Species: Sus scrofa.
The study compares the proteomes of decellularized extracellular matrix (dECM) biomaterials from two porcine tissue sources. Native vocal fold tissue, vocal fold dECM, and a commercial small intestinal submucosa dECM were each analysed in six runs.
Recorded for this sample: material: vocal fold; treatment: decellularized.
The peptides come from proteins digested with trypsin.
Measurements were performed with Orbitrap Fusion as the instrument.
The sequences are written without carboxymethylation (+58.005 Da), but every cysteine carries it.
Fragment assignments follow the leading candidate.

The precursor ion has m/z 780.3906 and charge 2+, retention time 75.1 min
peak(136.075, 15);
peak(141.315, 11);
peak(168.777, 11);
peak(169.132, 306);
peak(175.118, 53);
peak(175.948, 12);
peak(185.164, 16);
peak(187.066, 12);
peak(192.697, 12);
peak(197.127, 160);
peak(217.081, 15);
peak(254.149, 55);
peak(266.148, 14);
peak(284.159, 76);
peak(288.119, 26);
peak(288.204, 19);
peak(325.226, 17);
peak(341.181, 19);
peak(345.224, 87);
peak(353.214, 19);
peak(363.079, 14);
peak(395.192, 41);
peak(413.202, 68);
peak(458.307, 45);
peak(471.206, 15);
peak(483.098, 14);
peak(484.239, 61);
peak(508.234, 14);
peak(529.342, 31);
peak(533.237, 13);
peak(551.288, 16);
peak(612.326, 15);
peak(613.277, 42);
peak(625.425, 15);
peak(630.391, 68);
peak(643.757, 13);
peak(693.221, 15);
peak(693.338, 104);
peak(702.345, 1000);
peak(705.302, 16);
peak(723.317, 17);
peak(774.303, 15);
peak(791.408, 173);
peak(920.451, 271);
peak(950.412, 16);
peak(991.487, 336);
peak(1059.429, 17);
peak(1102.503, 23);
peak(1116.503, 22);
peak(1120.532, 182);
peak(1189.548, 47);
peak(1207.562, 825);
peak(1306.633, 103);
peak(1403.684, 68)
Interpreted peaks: y13(2+) at 702.345, y11 at 1207.562, y9 at 991.487, int VP-CO at 169.132, y8 at 920.451, y10 at 1120.532, y7 at 791.408, int VP at 197.127, y13-H2O(2+) at 693.338, y12 at 1306.633, y3 at 345.224, int PVS at 284.159, y6 at 630.391, y13 at 1403.684, int PVSE at 413.202, int PVSEA at 484.239, b3 at 254.149, y1 at 175.118, y11-H2O at 1189.548, y4 at 458.307, y5 at 529.342, int SEA at 288.119, y10-H2O at 1102.503, y2 at 288.204, b4 at 353.214, a4 at 325.226, b6-H2O at 551.288, int SE at 217.081, int PVS-H2O at 266.148
Leading candidate: GVPVSEAECTALGLR (almost certain, 99%)
Modified residues: only the fixed ones
Molecular formula: C65H110N18O24S
Precursor error: +0.3 ppm
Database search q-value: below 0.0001
Observed mass: 1558.767 Da
Stretches of unproven order: G1-V2